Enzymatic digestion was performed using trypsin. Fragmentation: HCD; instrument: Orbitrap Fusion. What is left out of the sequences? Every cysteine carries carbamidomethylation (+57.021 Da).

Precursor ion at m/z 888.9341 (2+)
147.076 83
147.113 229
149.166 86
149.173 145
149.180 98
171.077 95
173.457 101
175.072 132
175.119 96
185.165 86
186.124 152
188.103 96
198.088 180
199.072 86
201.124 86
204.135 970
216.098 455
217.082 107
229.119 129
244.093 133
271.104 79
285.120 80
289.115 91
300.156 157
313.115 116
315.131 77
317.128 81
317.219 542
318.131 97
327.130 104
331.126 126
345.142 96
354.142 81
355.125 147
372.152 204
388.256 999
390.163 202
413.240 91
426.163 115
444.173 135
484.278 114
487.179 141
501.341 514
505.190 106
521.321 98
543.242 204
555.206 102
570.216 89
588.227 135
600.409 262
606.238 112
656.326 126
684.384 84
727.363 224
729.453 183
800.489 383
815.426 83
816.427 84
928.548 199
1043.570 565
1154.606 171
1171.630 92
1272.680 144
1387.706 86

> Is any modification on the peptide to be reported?
The answer is yes: deamidation on N8.

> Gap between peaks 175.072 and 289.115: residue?
The gap equals 114.043 and corresponds to asparagine (N), which has a residue mass of 114.043.

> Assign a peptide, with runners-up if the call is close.
SSNTDTQN[+0.9840]QAEVIALGK - 99%

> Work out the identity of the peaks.
a2 (147.076) | y1 (147.113) | b2 (175.072) | y2-H2O (186.124) | internal NT-CO (188.103) | internal NT-H2O (198.088) | internal TD-H2O (199.072) | internal EV-CO (201.124) | y2 (204.135) | internal NT (216.098) | internal TD (217.082) | internal EV (229.119) | internal QN[+0.9840] (244.093) | b3-H2O (271.104) | b3 (289.115) | internal AEV (300.156) | internal NTD-H2O (313.115) | internal N[+0.9840]QA (315.131) | y3 (317.219) | internal TDT (318.131) | internal DTQ-H2O (327.130) | internal NTD (331.126) | internal DTQ (345.142) | b4-H2O (372.152) | y4 (388.256) | b4 (390.163) | internal AEVI (413.240) | internal N[+0.9840]QAE (444.173) | b5-H2O (487.179) | y5 (501.341) | b5 (505.190) | b6-H2O (588.227) | y6 (600.409) | b6 (606.238) | y7 (729.453) | y8 (800.489) | y9 (928.548) | y10 (1043.570) | y11-NH3 (1154.606) | y11 (1171.630) | y12 (1272.680) | y13 (1387.706)

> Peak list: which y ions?
y1, y2, y3, y4, y5, y6, y7, y8, y9, y10, y11, y12 and y13.

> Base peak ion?
m/z 388.256 = y4; the last 4 residues (ALGK), charge 1+.

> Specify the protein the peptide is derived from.
Co-chaperonin GroES (groES, Q8R5X6), residues 31 to 47.

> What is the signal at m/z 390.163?
m/z 390.163, ion b4, the first 4 residues (SSNT), charge 1+.